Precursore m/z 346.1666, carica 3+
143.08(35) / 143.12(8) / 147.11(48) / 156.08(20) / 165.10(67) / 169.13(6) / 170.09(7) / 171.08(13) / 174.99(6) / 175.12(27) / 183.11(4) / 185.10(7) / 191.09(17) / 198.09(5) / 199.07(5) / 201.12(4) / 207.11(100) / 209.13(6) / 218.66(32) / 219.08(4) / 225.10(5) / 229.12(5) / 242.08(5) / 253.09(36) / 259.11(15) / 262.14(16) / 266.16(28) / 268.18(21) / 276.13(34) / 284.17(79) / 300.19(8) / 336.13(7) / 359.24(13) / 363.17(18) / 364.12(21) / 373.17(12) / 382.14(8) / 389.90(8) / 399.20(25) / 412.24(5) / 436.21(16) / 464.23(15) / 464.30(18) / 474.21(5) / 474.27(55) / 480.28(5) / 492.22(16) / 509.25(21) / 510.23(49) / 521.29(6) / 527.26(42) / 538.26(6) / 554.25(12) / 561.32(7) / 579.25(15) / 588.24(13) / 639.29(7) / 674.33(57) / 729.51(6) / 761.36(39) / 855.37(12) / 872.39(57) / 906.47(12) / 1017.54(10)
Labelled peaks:
147.11 → y1
259.11 → b2-NH3
266.16 → y2-H2O
276.13 → b2
284.17 → y2
363.17 → b3
399.20 → y3
436.21 → y7-H2O++
492.22 → b4-H2O
509.25 → y4-H2O
527.26 → y4
674.33 → y5
761.36 → y6
872.39 → y7-NH3
Proposed sequence: FQSFQDHK - 0.99
Molecular formula: C47H65N13O14; Monoisotopic mass: 1035.4774 Da; Mass error: +0.6 ppm; Matched intensity: 38%; Bonds covered: 6 of 7; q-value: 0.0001; Precursor neutral mass: 1035.478 Da; Order taken from the database: F1-Q2

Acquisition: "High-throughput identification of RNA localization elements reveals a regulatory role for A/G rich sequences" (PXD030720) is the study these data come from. Taxon: Mus musculus. Digest: trypsin. Spectra from Q Exactive HF. The software merged each recognised isotope cluster into one peak at charge 1.